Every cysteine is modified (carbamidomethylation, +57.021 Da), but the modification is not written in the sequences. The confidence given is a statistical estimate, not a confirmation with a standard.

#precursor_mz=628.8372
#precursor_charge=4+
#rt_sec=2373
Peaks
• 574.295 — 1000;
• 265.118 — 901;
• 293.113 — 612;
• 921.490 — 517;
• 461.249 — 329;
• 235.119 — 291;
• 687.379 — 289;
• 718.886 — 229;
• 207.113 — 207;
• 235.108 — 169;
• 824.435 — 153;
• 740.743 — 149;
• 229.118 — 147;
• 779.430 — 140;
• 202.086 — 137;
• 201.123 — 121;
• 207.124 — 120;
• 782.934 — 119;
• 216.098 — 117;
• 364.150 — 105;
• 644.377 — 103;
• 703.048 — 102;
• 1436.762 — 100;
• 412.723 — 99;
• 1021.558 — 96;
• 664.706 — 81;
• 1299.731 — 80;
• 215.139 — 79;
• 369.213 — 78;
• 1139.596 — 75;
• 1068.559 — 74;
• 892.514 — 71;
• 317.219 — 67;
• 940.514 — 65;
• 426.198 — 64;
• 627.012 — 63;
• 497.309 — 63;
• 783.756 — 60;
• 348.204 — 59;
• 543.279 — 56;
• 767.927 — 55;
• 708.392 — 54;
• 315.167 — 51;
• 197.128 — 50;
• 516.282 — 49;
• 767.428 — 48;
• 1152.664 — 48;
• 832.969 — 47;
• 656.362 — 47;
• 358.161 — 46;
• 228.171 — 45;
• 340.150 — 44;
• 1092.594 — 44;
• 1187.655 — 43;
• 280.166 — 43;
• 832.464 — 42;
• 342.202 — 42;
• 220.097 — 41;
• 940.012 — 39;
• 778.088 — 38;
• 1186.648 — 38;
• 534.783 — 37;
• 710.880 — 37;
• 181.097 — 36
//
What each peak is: 574.295: y5 | 687.379: y6 +L | 824.435: y7 +H | 412.723: y7++ | 921.490: y8 +P | 461.249: y8++ | 1068.559: y9 +F | 534.783: y9++ | 1139.596: y10 +A | 1436.762: y13 +PTV | 718.886: y13++ | 782.934: y14++ +K | 832.464: y15++ +V | 940.012: y17++ +SQ | 627.012: y17+++ | 664.706: y18+++ +L | 703.048: y19+++ +D | 740.743: y20+++ +I | 783.756: y21+++ +E | 293.113: b2 +YE | 265.118: a2 | 201.123: internal LS | 207.124: internal PH-CO | 216.098: internal SQ | 228.171: internal VK | 229.118: internal ID | 235.119: internal PH | 315.167: internal SQV | 340.150: internal EID-H2O | 342.202: internal IDL | 348.204: internal PHL | 358.161: internal EID | 369.213: internal PTVA | 516.282: internal PTVAF | 832.969: y15++ isotope | 940.514: y17++ isotope
Assignment: YEIDLSQVKPTVAFPHLPSNTR
Match confidence: very high, 99%
Lower-ranked matches: nothing close
Modified residues: none; Formula: C114H178N30O34; Calculated mass: 2511.3122 Da; Bond coverage: 14 of 21; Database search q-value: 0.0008; Protein match: 3-isopropylmalate dehydratase large subunit (leuC, A3DHI4); Location: 261-282; Taxon: Acetivibrio thermocellus; Specificity: one end was not made by the enzyme; Order not shown by the fragments: S6-Q7, P10-V12, P18-R22

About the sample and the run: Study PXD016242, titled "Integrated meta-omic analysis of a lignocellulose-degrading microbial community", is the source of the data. Sample details: organism: SEM1b microbial consortium (Ruminiclostridium thermocellum, Coprothermobacter proteolyticus, Methanothermobacter thermautotrophicus and others); material: cells from culture; medium: spruce cellulose medium; time: 38 h. Proteins were proteolysed with trypsin. The measurements used Q Exactive as the mass spectrometer and HCD for fragmentation.